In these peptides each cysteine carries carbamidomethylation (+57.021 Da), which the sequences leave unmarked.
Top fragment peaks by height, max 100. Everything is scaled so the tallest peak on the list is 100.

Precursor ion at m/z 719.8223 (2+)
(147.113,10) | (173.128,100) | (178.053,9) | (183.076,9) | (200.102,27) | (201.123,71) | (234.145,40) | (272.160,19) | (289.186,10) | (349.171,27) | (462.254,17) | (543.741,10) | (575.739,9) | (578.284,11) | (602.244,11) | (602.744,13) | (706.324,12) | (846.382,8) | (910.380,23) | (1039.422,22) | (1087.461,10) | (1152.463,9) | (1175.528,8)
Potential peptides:
  SLAQEGM[+15.9949]EDLDSK: 99%
Elemental formula: C57H95N15O26S | Calculated monoisotopic mass: 1437.6293 Da | Matched intensity: 77% | Cleavages seen: 9 of 12 | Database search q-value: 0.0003 | Stretches of unproven order: S1-L2, G6-M7, E8-D9
What each peak is: y1+ (147.11); a2+ (173.13); int AQ (200.10); b2+ (201.12); y2+ (234.15); b3+ (272.16); y3+ (349.17); y4+ (462.25); y6+ (706.32); y8-CH4SO+ (846.38); y8+ (910.38); y9+ (1039.42)

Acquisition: Sample conditions: material: biological traces on historical clothing; extract: SDS-PAGE single band, trypsin digest. Proteins were digested with trypsin. Analysis was carried out on Orbitrap Astral.